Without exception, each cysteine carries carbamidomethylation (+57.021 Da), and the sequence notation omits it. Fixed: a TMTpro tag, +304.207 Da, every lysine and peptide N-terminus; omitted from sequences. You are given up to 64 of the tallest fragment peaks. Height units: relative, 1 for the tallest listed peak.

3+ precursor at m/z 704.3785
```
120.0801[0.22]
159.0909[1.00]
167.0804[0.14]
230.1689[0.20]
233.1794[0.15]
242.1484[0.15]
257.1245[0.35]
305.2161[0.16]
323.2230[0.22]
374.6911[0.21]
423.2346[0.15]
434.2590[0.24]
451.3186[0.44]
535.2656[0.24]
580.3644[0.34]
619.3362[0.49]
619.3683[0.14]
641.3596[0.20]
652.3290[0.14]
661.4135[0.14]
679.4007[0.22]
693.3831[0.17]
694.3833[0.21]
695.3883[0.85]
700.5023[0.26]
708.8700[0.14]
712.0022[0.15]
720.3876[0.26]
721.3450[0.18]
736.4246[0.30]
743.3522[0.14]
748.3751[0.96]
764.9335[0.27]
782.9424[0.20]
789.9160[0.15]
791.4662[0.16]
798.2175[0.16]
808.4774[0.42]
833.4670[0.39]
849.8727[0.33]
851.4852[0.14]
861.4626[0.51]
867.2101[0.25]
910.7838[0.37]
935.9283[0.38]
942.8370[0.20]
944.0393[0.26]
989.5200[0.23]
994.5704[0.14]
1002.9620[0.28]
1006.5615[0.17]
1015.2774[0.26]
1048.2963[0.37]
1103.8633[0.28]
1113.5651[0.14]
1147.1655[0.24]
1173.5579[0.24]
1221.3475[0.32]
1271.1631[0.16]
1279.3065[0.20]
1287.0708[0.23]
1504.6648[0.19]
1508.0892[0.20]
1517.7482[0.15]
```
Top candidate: EANELQQWIN[Deamidated]EK [high, 99%]
Molecular formula: C81[13C]14H149N19[15N]4O30 | Calculated monoisotopic mass: 2110.1192 Da | Error: -2.6 ppm | From protein: Spectrin alpha chain, non-erythrocytic 1 (SPTAN1, Q13813) | Location: 1099-1110 | Protein's organism: Homo sapiens | Measured neutral mass: 2110.114 Da | Order not fixed by the main ion series: A2-N3
Matched peaks: immonium W (159.0909), whole tag (305.2161), b1+ (434.2590), y1+ (451.3186), y2+ (580.3644), b3+ (619.3362), y3+ (695.3883), a4+ (720.3876), b4+ (748.3751), y4+ (808.4774), a5+ (833.4670), b5+ (861.4626), b6+ (989.5200), y5+ (994.5704)

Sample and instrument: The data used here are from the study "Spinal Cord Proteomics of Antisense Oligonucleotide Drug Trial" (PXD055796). Species: Homo sapiens. Sample conditions: run type: fraction series; material: spinal cord tissue; extract: high-pH reversed-phase peptide fraction; fraction: 57. Proteins were digested with trypsin. The measurements used Orbitrap Astral as the mass spectrometer and HCD for fragmentation.